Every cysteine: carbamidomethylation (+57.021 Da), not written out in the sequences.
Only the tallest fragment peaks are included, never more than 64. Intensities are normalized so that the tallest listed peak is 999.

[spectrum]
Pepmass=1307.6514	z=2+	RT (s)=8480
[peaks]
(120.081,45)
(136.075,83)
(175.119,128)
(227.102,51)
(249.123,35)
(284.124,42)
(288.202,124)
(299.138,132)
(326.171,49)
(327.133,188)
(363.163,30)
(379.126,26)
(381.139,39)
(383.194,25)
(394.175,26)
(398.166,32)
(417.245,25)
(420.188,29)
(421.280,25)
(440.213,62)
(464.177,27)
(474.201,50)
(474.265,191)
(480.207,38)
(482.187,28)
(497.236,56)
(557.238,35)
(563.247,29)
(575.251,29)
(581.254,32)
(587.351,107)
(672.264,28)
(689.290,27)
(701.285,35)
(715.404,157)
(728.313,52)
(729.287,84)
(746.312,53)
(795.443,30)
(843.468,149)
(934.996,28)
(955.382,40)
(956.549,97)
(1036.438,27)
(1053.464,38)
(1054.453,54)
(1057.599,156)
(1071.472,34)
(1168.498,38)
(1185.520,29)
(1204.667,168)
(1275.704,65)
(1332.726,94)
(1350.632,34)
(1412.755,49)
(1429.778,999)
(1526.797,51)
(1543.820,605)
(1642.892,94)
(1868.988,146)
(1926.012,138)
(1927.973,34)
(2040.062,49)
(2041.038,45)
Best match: YYFTNGPEVNPGAFTLQQLGEIR
Confidence: 99%
Runners-up: -
Mods: none; Calculated mass: 2613.2864 Da; Intensity explained: 89%; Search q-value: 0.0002; Order not fixed by the main ion series: P7-E8
Assigned peaks:
- imm F, 120.081
- imm Y, 136.075
- y1, 175.119
- PE internal, 227.102
- FT internal, 249.123
- GPE internal, 284.124
- y2, 288.202
- a2, 299.138
- PEV internal, 326.171
- b2, 327.133
- FTN internal, 363.163
- GPEV internal, 383.194
- NGPE internal, 398.166
- y3, 417.245
- FTNG internal, 420.188
- PEVN internal, 440.213
- b3, 474.201
- y4, 474.265
- b4-H2O, 557.238
- b4, 575.251
- y5, 587.351
- b5-NH3, 672.264
- b5, 689.290
- y6, 715.404
- b6-NH3, 729.287
- b6, 746.312
- y7, 843.468
- y17 2+, 934.996
- b8-NH3, 955.382
- y8, 956.549
- b9-H2O, 1053.464
- b9-NH3, 1054.453
- y9, 1057.599
- b9, 1071.472
- b10-NH3, 1168.498
- b10, 1185.520
- y10, 1204.667
- y11, 1275.704
- y12, 1332.726
- y13-NH3, 1412.755
- y13, 1429.778
- y14-NH3, 1526.797
- y14, 1543.820
- y15, 1642.892
- y17, 1868.988
- y18, 1926.012
- y19, 2040.062

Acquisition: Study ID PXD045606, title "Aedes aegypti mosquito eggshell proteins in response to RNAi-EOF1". Sample origin: Aedes aegypti aegypti. The proteins underwent trypsin digestion. Instrument of acquisition: Q Exactive Plus.